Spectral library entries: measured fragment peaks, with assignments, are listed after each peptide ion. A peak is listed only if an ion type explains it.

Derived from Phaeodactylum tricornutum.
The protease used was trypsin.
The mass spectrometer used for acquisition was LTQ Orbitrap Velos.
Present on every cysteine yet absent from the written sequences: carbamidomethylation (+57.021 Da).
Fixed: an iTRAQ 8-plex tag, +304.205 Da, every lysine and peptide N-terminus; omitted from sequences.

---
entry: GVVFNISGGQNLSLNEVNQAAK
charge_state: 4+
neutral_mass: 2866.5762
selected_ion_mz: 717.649
Mz: [243.1090, 244.0930, 262.1180, 305.2090, 357.1730, 418.2550, 451.3150, 461.2990, 467.7850, 522.3520, 560.3680, 593.3890, 680.8610, 689.3740, 704.4140, 707.4390, 721.4440, 737.4070, 745.9150, 818.4650, 821.4800, 835.4910, 895.4780, 934.5620, 959.0080, 967.5160, 1021.5960, 1177.6479, 1263.6820, 1377.7581]
relInt: [15, 11, 28, 12, 6, 18, 79, 36, 26, 100, 73, 66, 10, 8, 7, 39, 20, 10, 17, 6, 99, 57, 7, 54, 11, 24, 14, 12, 10, 16]
assignment: ["int QN", "int NE", "int FN", "tag ion", "int LNE", "y5^2", "y1", "b2", "y6^2", "y2", "b3", "y3", "y10-17^2", "y10^2", "y4-17", "b4", "y4", "y11-17^2", "y11^2", "y5-17", "b5", "y5", "y14^2", "b6", "y16-17^2", "y16^2", "b7", "y8", "b10", "b11"]
Certainty: almost certain

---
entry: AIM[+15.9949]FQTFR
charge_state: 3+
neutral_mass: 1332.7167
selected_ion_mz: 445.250
Mz: [175.1190, 261.1250, 276.1340, 305.2100, 322.1880, 348.2540, 349.6820, 376.2470, 414.6900, 423.2360, 423.9120, 461.3410, 479.7440, 489.3310, 533.2840, 534.2680, 551.2940, 636.3640, 680.3500, 681.3390, 698.3620, 781.3960, 783.4310, 827.3840, 828.3740, 845.3980]
relInt: [9, 4, 4, 9, 7, 3, 3, 93, 4, 38, 99, 5, 3, 100, 5, 6, 39, 27, 7, 8, 93, 13, 4, 3, 3, 34]
assignment: ["y1", "int IM[+15.9949]", "int FQ", "tag ion", "y2", "a1", "y5^2", "b1", "y6-17^2", "y3", "parent-64^3", "a2", "y7^2", "b2", "y4-18", "y4-17", "y4", "b3", "y5-18", "y5-17", "y5", "y6-64", "b4", "y6-18", "y6-17", "y6"]
Certainty: highly likely